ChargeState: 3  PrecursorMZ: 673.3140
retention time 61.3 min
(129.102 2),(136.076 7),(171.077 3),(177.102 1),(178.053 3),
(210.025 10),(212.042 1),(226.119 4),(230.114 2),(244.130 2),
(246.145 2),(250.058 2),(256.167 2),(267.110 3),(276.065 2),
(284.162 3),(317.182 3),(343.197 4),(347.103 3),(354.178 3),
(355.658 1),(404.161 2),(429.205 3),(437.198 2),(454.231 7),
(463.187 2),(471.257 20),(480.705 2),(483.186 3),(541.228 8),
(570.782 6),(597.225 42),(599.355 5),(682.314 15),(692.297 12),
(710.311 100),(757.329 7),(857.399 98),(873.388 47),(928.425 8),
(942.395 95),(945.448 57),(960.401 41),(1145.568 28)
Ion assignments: 246.145 [y2+ +QV]; 471.257 [y4+ +PQ]; 599.355 [y5+ +K]; 945.448 [y8+ +AC(+57.02)D]; 1145.568 [y10+ +SI]; 267.110 [b2+ +HE]; 483.186 [b4+ +SE]; 597.225 [b5+ +N]; 710.311 [b6+ +L]; 355.658 [b6++]; 873.388 [b7+ +Y]; 437.198 [b7++]; 960.401 [b8+ +S]; 480.705 [b8++]; 454.231 [y4-NH3+]; 857.399 [y7-NH3+]; 928.425 [y8-NH3+]; 692.297 [b6-H2O+]; 942.395 [b8-H2O+]; 682.314 [a6+]; 226.119 [int PQ]; 244.130 [int DK]; 276.065 [int C(+57.02)D]; 347.103 [int AC(+57.02)D]; 354.178 [int PQQ]; 404.161 [int C(+57.02)DK]; 136.076 [immonium Y]
Possible identities:
1. HESENLYSIAC(+57.02)DKPQQV (confidence 99%)
Calculated mass: 2016.9211 Da
Explained intensity: 91%
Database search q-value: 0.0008
Protein: Collagen alpha-2(VI) chain (COL6A2, P12110)
Species: Homo sapiens

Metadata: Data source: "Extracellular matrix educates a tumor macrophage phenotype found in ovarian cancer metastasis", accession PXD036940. Species of origin: Homo sapiens. Protein digestion was performed with trypsin. MS instrument: Q Exactive.